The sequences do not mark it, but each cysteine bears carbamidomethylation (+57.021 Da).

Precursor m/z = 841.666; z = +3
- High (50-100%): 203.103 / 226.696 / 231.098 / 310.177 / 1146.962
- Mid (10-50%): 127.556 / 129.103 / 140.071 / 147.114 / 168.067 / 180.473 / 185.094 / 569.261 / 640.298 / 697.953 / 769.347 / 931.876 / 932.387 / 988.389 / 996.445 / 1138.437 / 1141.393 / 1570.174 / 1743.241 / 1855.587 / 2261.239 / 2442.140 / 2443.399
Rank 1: TEGDEEAEEEQEENLEASGDYK, carrying a sodium ion in place of a proton (+21.982 Da) at an undetermined site
How sure: tentative, 40%
Measured neutral mass: 2521.976 Da
Identified fragments: 147.114 = y1+, 310.177 = y2+, 569.261 = y5+, 640.298 = y6+, 769.347 = y7+, 996.445 = y9+, 931.876 = y16++, 1146.962 = y20++, 231.098 = b2+, 1141.393 = b10+, 129.103 = y1-H2O+, 1138.437 = y20-NH3++, 203.103 = a2+

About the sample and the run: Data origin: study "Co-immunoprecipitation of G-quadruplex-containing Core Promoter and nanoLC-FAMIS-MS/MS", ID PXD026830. Species: Homo sapiens. Experimental condition: strain: HEK293T; material: nuclear extract; extract: pull-down with biotinylated G4-containing core promoter DNA; treatment: vehicle (DMSO). The proteins underwent trypsin digestion. Spectra were recorded on Orbitrap Exploris 480 using HCD fragmentation.